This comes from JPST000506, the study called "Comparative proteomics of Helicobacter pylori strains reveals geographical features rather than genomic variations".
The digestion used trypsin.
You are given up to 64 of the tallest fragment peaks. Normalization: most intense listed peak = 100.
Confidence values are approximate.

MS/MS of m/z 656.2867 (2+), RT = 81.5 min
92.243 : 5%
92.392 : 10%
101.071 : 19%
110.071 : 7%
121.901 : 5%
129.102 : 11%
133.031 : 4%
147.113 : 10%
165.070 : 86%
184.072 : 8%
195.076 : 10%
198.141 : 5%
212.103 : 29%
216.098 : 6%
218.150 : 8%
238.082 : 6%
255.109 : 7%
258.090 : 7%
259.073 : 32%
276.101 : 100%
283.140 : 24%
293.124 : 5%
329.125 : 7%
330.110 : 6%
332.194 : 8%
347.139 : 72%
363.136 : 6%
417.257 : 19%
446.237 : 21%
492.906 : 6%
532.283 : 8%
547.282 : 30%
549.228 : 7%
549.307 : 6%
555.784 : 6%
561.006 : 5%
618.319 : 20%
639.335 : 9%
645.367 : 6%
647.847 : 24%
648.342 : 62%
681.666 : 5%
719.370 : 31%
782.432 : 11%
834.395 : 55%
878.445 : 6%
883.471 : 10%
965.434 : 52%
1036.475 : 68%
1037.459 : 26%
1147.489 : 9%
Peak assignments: 147.113 (y1); 218.150 (y2); 332.194 (y3); 446.237 (y4); 547.282 (y5); 618.319 (y6); 719.370 (y7); 834.395 (y8); 965.434 (y9); 1036.475 (y10); 276.101 (b2); 347.139 (b3); 129.102 (y1-H2O); 212.103 (b2-CH4SO); 258.090 (b2-H2O); 259.073 (b2-NH3); 283.140 (b3-CH4SO); 329.125 (b3-H2O); 330.110 (b3-NH3); 216.098 (TN internal); 101.071 (immonium Q)
Likeliest peptide: M(+15.99)QAMDTATNNAK
Conf.: high
PTMs: oxidation on M1
Elemental formula: C50H86N16O21S2
Monoisotopic mass: 1310.5595 Da
Matched intensity: 61%
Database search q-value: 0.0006
Source protein: ATP synthase gamma chain (atpG, P56082)
Precursor neutral mass: 1310.559 Da
Residues whose order the peaks leave open: M1-Q2